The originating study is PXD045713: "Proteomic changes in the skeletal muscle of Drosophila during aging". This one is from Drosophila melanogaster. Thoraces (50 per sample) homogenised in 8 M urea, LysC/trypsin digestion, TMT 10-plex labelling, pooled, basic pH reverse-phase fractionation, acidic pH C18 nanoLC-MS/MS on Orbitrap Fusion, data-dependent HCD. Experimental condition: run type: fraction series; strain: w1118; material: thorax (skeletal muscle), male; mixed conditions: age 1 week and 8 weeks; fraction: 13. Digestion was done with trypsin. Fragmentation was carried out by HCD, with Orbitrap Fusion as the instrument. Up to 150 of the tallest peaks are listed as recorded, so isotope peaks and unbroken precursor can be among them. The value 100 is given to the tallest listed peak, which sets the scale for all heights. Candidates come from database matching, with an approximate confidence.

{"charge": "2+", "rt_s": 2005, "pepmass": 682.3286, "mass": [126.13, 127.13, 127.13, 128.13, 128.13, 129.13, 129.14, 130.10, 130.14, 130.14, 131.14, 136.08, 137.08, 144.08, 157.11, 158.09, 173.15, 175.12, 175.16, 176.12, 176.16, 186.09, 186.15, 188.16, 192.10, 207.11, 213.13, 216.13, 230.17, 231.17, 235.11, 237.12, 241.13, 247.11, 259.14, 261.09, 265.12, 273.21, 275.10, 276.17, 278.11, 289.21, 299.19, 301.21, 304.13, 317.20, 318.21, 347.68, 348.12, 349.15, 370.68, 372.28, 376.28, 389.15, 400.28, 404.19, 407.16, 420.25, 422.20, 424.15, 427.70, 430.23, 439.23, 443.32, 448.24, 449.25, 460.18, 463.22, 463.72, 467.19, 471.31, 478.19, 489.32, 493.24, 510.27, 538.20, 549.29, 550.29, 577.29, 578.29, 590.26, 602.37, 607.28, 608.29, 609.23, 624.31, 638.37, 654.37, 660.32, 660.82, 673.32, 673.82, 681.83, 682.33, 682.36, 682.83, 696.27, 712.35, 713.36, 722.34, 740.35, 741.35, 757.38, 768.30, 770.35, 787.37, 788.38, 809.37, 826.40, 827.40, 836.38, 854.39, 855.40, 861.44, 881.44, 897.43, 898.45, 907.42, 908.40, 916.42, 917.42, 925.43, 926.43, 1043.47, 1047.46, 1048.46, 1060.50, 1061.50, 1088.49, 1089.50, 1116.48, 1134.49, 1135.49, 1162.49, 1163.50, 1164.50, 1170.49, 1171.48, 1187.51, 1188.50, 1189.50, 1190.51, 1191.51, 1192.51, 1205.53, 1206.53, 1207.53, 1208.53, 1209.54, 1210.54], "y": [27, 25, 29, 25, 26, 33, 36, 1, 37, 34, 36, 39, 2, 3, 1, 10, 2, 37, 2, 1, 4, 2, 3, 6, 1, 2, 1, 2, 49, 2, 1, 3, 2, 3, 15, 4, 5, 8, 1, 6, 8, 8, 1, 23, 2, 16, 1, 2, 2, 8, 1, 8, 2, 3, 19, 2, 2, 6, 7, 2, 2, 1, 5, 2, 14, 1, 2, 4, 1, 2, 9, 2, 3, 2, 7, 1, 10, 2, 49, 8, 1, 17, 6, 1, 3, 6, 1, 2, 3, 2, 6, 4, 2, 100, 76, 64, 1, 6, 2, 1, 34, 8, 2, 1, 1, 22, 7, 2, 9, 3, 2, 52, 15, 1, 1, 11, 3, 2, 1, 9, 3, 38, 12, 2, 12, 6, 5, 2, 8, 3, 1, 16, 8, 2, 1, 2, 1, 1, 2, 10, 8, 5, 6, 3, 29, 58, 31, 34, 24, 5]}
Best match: [TMT6plex]-SMEYNAYTR, 99%
PTMs: a TMT 6/10/11-plex tag on the N-terminus
Calculated monoisotopic mass: 1362.6441 Da
Mass error: -1.1 ppm
Explained intensity: 70%
Bonds covered: 8 of 8
From protein: Uncharacterized protein, isoform G (Dmel\CG12065, A0A6H2EDG9)
Protein positions: 343-351
Neutral mass: 1362.643 Da
Annotation: 126.13 reporter ion, 127.13 reporter ion, 127.13 reporter ion, 128.13 reporter ion, 128.13 reporter ion, 129.13 reporter ion, 129.14 reporter ion, 130.14 reporter ion, 130.14 reporter ion, 131.14 reporter ion, 136.08 imm. Y, 137.08 imm. Y 13C, 157.11 y1-H2O, 158.09 y1-NH3, 175.12 y1, 176.12 y1 13C, 186.09 int(NA), 207.11 int(AY-CO), 230.17 tag ion, 231.17 tag ion 13C, 235.11 int(AY), 237.12 int(YT-CO), 247.11 int(YT-H2O), 259.14 y2-NH3, 261.09 int(ME), 265.12 int(YT), 276.17 y2, 278.11 int(YN), 289.21 a1, 317.20 b1, 318.21 b1 13C, 349.15 int(YNA), 389.15 int(EYN-H2O), 407.16 int(EYN), 420.25 a2, 422.20 y3-NH3, 424.15 int(MEY), 430.23 b2-H2O, 439.23 y3, 448.24 b2, 449.25 b2 13C, 478.19 int(EYNA), 493.24 y4-NH3, 510.27 y4, 538.20 int(MEYN), 549.29 a3, 550.29 a3 13C, 577.29 b3, 578.29 b3 13C, 607.28 y5-NH3, 608.29 y5-NH3 13C, 624.31 y5, 673.32 prec-H2O++, 673.82 prec-H2O++ 13C, 682.33 prec++, 682.83 prec++ 13C, 712.35 a4, 713.36 a4 13C, 722.34 b4-H2O, 740.35 b4, 741.35 b4 13C, 770.35 y6-NH3, 787.37 y6, 788.38 y6 13C, 826.40 a5, 827.40 a5 13C, 836.38 b5-H2O, 854.39 b5, 855.40 b5 13C, 897.43 a6, 898.45 a6 13C, 907.42 b6-H2O, 908.40 b6-NH3, 916.42 y7, 917.42 y7 13C, 925.43 b6, 926.43 b6 13C, 1047.46 y8, 1048.46 y8 13C, 1060.50 a7, 1061.50 a7 13C, 1088.49 b7, 1089.50 b7 13C